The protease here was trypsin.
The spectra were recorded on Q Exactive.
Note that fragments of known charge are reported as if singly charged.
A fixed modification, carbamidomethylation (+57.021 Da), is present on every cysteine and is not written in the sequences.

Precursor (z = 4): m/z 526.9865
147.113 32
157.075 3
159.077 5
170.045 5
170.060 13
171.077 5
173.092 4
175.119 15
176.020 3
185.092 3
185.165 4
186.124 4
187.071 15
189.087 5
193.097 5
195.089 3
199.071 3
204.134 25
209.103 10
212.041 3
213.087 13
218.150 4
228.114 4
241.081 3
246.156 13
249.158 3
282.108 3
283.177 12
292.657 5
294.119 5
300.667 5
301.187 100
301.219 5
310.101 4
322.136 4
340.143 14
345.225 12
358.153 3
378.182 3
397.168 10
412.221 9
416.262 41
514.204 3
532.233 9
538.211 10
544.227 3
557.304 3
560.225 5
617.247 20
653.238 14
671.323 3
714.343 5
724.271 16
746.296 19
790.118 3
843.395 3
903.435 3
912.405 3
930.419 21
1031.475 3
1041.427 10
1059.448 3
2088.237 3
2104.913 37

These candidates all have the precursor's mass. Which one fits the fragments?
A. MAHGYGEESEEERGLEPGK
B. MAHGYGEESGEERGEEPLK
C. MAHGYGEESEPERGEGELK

The peptide is MAHGYGEESEEERGLEPGK (A). Match counts for b and y ions: 9 for A, 6 for B and 6 for C.

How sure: 0.99
Interpreted peaks: 301.187: y3; 2104.913: parent; 147.113: y1; 204.134: y2; 617.247: b6; 746.296: b7; 340.143: b3; 283.177: y3-18; 397.168: b4; 532.233: a5; 412.221: y4-18; 560.225: b5; 300.667: y6^2; 186.124: y2-18; 322.136: b3-18; 358.153: int HGY; 671.323: y12-18^2